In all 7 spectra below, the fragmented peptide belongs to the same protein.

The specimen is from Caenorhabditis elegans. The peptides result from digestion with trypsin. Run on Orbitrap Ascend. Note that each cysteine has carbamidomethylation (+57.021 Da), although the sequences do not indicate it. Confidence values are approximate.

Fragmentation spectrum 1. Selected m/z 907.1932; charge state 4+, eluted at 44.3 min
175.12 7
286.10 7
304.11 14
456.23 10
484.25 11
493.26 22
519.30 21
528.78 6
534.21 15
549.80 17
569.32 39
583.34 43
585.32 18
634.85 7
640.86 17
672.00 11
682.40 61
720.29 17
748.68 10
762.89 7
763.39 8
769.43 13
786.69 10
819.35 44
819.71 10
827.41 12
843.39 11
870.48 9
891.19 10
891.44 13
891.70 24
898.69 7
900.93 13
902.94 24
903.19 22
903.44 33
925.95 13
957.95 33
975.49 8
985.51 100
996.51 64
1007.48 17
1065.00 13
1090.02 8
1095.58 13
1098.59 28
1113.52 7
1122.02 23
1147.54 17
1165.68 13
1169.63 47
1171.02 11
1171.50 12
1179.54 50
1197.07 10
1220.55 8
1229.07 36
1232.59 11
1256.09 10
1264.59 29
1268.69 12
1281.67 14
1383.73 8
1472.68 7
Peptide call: RNANLISTDIAVDNDVNM[Oxidation]EEDDKPGPSRPATVR
Chance of being right: 99%
Could also be: none in contention
Peak assignments: {"b9": 985.51, "b6": 682.40, "y21++": 1179.54, "b11": 1169.63, "y11++": 583.34, "b5": 569.32, "y22++": 1229.07, "prec-NH3++++ M+2": 903.44, "y17++": 957.95, "y23++": 1264.59, "b10": 1098.59, "prec-CH4SO++++ M+2": 891.70, "prec-NH3++++": 902.94, "y20++": 1122.02, "prec-NH3++++ M+1": 903.19, "b9++": 493.26, "y10++": 519.30, "b11++": 585.32, "y12++": 640.86, "y18++": 1007.48, "b10++": 549.80, "y21-CH4SO++": 1147.54, "internal-STD": 304.11, "b7": 769.43, "y19++": 1065.00, "y17-CH4SO++": 925.95, "prec-CH4SO++++ M+1": 891.44, "y16++": 900.93, "y11": 1165.68, "y15++": 827.41, "b12": 1268.69, "y18+++": 672.00, "y23-CH4SO++": 1232.59, "b9-H2O++": 484.25, "y21-NH3++": 1171.02, "y23+++": 843.39, "prec-CH4SO++++": 891.19, "y22+++": 819.71, "y21+++": 786.69, "y22-CH4SO++": 1197.07, "b4": 456.23, "b8": 870.48, "y22-NH3++": 1220.55, "y18-CH4SO++": 975.49, "b13": 1383.73, "y14++ M+1": 763.39, "y20-CH4SO++": 1090.02, "internal-STD-H2O": 286.10, "y20-NH3++": 1113.52, "y14++": 762.89, "b12++": 634.85, "y27++": 1472.68, "y1": 175.12}

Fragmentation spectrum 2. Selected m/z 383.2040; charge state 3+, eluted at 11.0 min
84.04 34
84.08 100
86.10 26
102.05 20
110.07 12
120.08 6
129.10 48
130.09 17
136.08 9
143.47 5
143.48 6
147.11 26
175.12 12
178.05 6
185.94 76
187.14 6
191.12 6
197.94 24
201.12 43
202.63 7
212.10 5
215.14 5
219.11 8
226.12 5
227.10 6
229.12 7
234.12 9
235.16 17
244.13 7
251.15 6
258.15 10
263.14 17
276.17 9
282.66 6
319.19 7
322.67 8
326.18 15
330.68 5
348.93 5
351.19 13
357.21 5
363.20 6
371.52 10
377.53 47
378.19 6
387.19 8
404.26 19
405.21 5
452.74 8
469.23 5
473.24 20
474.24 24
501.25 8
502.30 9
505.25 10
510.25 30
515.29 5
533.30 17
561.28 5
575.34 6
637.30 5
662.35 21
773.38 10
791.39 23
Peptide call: KDLEEETRK
Chance of being right: 99%
Could also be: none in contention
Peak assignments: {"imm(K-NH3)": 84.08, "y1-H2O": 129.10, "prec-NH3+++": 377.53, "imm(E-H2O)": 84.04, "y8++": 510.25, "y1": 147.11, "imm(L/I)": 86.10, "y6": 791.39, "y5": 662.35, "imm(E)": 102.05, "y3": 404.26, "y4": 533.30, "y1-NH3": 130.09, "y6-H2O": 773.38, "y4-H2O++": 258.15, "y5-H2O++": 322.67, "y6-H2O++": 387.19, "y7++": 452.74, "b8++": 501.25, "y3++": 202.63, "b2": 244.13, "b2-NH3": 227.10, "y4-H2O": 515.29, "b4-NH3": 469.23, "b3": 357.21, "b2-H2O": 226.12}

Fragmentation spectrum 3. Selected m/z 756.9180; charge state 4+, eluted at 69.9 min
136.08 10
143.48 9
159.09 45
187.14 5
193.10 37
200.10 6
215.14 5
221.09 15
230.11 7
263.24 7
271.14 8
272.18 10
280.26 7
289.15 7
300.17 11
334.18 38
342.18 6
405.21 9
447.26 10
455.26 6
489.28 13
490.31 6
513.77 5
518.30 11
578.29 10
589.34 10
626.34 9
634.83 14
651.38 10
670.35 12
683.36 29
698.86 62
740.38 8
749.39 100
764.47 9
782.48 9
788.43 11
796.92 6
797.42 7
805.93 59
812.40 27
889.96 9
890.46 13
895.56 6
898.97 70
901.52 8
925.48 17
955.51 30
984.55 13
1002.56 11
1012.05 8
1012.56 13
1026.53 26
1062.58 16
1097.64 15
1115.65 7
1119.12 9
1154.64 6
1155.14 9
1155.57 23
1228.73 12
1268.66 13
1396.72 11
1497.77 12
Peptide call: GYILAAQALTLLWLTGALETLEGHSNLR
Chance of being right: 99%
Could also be: none in contention
Peak assignments: {"y14++": 749.39, "y16++": 898.97, "y13++": 698.86, "y15++": 805.93, "imm(W)": 159.09, "b3": 334.18, "a2": 193.10, "y17++": 955.51, "y6": 683.36, "y7": 812.40, "y9": 1026.53, "y10": 1155.57, "y8": 925.48, "y19++": 1062.58, "b2": 221.09, "b11-H2O": 1097.64, "y11++": 634.83, "b10-H2O": 984.55, "y16-NH3++": 890.46, "y4": 489.28, "y11": 1268.66, "y18++ M+1": 1012.56, "y14": 1497.77, "b12": 1228.73, "y12++": 670.35, "internal-LW": 300.17, "b5": 518.30, "y13": 1396.72, "b10": 1002.56, "b8": 788.43, "internal-LW-CO": 272.18, "b6": 589.34, "b4": 447.26, "imm(Y)": 136.08, "y10++": 578.29, "y5": 626.34, "y20++": 1119.12, "y21++ M+1": 1155.14, "y16-H2O++": 889.96, "internal-AAQ": 271.14, "y18++": 1012.05, "b9": 901.52, "y14-H2O++": 740.38, "b11": 1115.65, "y15-H2O++ M+1": 797.42, "internal-TGA": 230.11, "internal-AAQA": 342.18, "y21++": 1154.64, "y15-H2O++": 796.92, "internal-AQ": 200.10, "internal-LT-CO": 187.14, "internal-LT": 215.14, "y9++": 513.77}

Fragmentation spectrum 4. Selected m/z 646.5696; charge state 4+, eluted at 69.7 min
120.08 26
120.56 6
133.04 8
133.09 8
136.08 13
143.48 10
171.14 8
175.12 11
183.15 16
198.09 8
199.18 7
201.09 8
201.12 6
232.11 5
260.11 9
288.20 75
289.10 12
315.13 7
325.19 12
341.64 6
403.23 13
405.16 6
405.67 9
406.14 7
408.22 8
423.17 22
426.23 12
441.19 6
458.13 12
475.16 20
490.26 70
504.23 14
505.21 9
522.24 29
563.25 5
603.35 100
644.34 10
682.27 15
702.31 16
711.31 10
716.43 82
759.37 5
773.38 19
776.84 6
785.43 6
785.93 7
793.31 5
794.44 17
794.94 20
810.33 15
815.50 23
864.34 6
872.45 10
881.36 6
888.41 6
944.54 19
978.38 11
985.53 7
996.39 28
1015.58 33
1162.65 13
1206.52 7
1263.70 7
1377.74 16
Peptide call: QMYVCQADPINTFAEVLISDLR
Chance of being right: 99%
Could also be: none in contention
Peak assignments: {"y5": 603.35, "y6": 716.43, "y2": 288.20, "y4": 490.26, "y9": 1015.58, "b4": 522.24, "b8": 996.39, "imm(F)": 120.08, "y7": 815.50, "b3": 423.17, "internal-CQAD": 475.16, "y14++ M+1": 794.94, "y8": 944.54, "y14++": 794.44, "y12": 1377.74, "b5": 682.27, "b6": 810.33, "b4-H2O": 504.23, "y10": 1162.65, "y3": 403.23, "imm(Y)": 136.08, "internal-CQ": 289.10, "internal-PIN": 325.19, "internal-PINT": 426.23, "y1": 175.12, "b8-H2O": 978.38, "internal-PINTFA": 644.34, "b4-NH3": 505.21, "b2": 260.11, "imm(C(cam))": 133.04, "internal-AE": 201.09, "y11": 1263.70, "internal-QAD": 315.13, "y14-NH3++": 785.93, "b3-NH3": 406.14, "b10": 1206.52, "b7-NH3": 864.34, "y14-H2O++": 785.43, "b7": 881.36, "b3-H2O": 405.16, "internal-IS": 201.12, "a2": 232.11, "b6-NH3": 793.31}

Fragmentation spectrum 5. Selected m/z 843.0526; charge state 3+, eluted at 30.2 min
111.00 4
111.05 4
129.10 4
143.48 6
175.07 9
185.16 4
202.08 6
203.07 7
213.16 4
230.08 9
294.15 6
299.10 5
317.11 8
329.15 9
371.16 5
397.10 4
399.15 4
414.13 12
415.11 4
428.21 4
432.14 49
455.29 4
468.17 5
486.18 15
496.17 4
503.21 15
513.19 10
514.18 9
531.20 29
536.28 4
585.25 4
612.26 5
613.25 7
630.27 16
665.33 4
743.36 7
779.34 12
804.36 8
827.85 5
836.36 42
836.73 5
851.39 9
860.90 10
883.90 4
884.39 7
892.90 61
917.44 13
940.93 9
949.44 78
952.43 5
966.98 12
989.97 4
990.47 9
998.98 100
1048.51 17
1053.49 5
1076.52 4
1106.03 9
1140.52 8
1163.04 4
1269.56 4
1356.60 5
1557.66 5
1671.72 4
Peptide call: DSNDVVILNSNSESTTGEENKM[Oxidation]K
Chance of being right: 99%
Could also be: none in contention
Peak assignments: {"y18++": 998.98, "y17++": 949.44, "y16++": 892.90, "b4": 432.14, "y15++": 836.36, "b5": 531.20, "y19++": 1048.51, "b6": 630.27, "a5": 503.21, "y17-CH4SO++": 917.44, "y18-CH4SO++": 966.98, "b4-H2O": 414.13, "y14++": 779.34, "b5-H2O": 513.19, "y16-CH4SO++": 860.90, "y18-NH3++": 990.47, "y7": 851.39, "y17-NH3++": 940.93, "internal-ND": 230.08, "y20++": 1106.03, "a2": 175.07, "b5-NH3": 514.18, "internal-NDV": 329.15, "y10": 1140.52, "b3": 317.11, "y15-CH4SO++": 804.36, "b6-NH3": 613.25, "y16-NH3++": 884.39, "b2": 203.07, "b7": 743.36, "y2": 294.15, "internal-SN": 202.08, "b6-H2O": 612.26, "y8": 952.43, "y14": 1557.66, "y15-NH3++": 827.85, "y9": 1053.49, "y12": 1356.60, "b3-H2O": 299.10, "y15": 1671.72, "y16-H2O++": 883.90, "y21++": 1163.04, "b4-NH3": 415.11, "y4": 536.28, "y11": 1269.56, "internal-VI-CO": 185.16, "y18-H2O++": 989.97, "internal-VI": 213.16, "y10-CH4SO": 1076.52, "internal-NDVV": 428.21, "y1-H2O": 129.10, "y5": 665.33}

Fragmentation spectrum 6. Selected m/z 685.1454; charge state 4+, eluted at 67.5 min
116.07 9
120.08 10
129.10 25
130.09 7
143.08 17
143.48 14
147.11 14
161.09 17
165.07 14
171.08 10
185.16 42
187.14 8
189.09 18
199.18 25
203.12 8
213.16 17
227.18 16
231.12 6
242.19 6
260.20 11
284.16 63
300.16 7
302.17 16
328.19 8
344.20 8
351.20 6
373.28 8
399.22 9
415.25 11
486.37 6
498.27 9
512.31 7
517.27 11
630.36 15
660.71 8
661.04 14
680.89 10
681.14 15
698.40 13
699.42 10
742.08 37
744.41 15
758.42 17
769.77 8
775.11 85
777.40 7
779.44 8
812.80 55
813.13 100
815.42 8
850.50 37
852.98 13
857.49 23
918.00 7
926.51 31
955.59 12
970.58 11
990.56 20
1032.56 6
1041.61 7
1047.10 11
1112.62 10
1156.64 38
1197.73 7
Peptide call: STIIVMLKFFCSINKNNQLLLIK
Chance of being right: 99%
Could also be: none in contention
Peak assignments: {"y20+++ M+1": 813.13, "y19+++": 775.11, "b3-H2O": 284.16, "y20+++": 812.80, "internal-IV-CO": 185.16, "y18+++": 742.08, "y21+++": 850.50, "y15++": 926.51, "internal-II-CO": 199.18, "y1-H2O": 129.10, "y16++": 990.56, "b2": 189.09, "internal-IV": 213.16, "a2": 161.09, "b3": 302.17, "internal-II": 227.18, "y1": 147.11, "y16+++ M+1": 661.04, "y17+++": 698.40, "y14++": 852.98, "y8": 955.59, "b4": 415.25, "y17++": 1047.10, "y2": 260.20, "imm(F)": 120.08, "y12++": 699.42, "y18++": 1112.62, "b2-H2O": 171.08, "internal-VM-CO": 203.12, "y16+++": 660.71, "internal-IVM": 344.20, "y3": 373.28, "y3++": 187.14, "y13++": 779.44, "y10": 1197.73, "y15-NH3++": 918.00, "y1-NH3": 130.09, "y2-H2O": 242.19, "y4": 486.37, "internal-VM": 231.12}

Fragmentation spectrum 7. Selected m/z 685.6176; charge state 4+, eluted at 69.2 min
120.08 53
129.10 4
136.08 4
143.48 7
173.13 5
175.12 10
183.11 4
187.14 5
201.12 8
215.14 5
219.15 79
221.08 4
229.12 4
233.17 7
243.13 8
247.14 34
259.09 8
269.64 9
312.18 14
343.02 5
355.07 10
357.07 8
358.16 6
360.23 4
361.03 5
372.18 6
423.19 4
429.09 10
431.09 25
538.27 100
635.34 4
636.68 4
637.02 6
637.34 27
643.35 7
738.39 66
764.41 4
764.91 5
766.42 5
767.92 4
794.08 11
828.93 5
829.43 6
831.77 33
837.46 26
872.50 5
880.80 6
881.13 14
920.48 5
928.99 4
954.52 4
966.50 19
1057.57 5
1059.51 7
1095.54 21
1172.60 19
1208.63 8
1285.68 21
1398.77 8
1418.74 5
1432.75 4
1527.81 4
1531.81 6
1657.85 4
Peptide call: VFLDEIDVRLSMIIEEVTVPEHR
Chance of being right: 99%
Could also be: none in contention
Peak assignments: {"y4": 538.27, "a2": 219.15, "y6": 738.39, "imm(F)": 120.08, "b2": 247.14, "y21+++": 831.77, "y5": 637.34, "y7": 837.46, "y9": 1095.54, "y8": 966.50, "y2": 312.18, "y22+++ M+1": 881.13, "y20+++": 794.08, "y1": 175.12, "y4++": 269.64, "internal-EI": 243.13, "y10": 1208.63, "internal-LS": 201.12, "internal-EE": 259.09, "internal-IEE": 372.18, "y16+++ M+1": 637.02, "b13": 1531.81, "internal-LDE": 358.16, "y22+++": 880.80, "b13++": 766.42, "internal-LS-CO": 173.13, "b12": 1418.74, "internal-EI-CO": 215.14, "y16++": 954.52, "internal-LS-H2O": 183.11, "b3": 360.23, "internal-LD": 229.12, "b11-H2O++": 635.34, "y16+++": 636.68}

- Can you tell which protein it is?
  Condensin complex subunit capg-1 (capg-1, G5EFJ4).

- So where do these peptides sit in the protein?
  VFLDEIDVRLSMIIEEVTVPEHR (131-153), DSNDVVILNSNSESTTGEENKMK (382-404), GYILAAQALTLLWLTGALETLEGHSNLR (405-432), QMYVCQADPINTFAEVLISDLR (444-465), KDLEEETRK (667-675), STIIVMLKFFCSINKNNQLLLIK (870-892), RNANLISTDIAVDNDVNMEEDDKPGPSRPATVR (1054-1086).

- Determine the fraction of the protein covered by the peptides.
  In residues: 161 of 1153, or 14%.